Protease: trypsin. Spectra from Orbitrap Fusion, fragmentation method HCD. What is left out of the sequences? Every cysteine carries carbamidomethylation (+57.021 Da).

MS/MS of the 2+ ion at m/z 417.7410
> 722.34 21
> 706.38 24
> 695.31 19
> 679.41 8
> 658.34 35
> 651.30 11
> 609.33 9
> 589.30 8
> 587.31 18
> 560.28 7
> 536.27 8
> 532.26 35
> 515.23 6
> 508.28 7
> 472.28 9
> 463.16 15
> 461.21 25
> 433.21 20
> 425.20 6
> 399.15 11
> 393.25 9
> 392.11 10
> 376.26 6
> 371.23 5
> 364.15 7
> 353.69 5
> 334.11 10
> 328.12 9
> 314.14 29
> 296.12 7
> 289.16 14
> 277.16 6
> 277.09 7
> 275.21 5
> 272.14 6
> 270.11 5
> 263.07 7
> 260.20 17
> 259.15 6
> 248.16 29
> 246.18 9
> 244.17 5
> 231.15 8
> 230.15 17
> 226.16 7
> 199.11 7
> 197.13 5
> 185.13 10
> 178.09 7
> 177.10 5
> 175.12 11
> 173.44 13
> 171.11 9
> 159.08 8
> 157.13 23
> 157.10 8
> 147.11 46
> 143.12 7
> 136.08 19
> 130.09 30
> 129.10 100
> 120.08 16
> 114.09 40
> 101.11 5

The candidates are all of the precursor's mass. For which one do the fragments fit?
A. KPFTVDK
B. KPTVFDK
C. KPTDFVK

KPTDFVK, labeled C.

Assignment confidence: 99%
Annotation: a1 101.11, Imm-F 120.08, y1-H2O 129.10, y1-NH3 130.09, y1 147.11, b2 226.16, y2 246.18, y6++ 353.69, y3 393.25, b4-NH3 425.20, y4 508.28, b5 589.30, y5 609.33, y6 706.38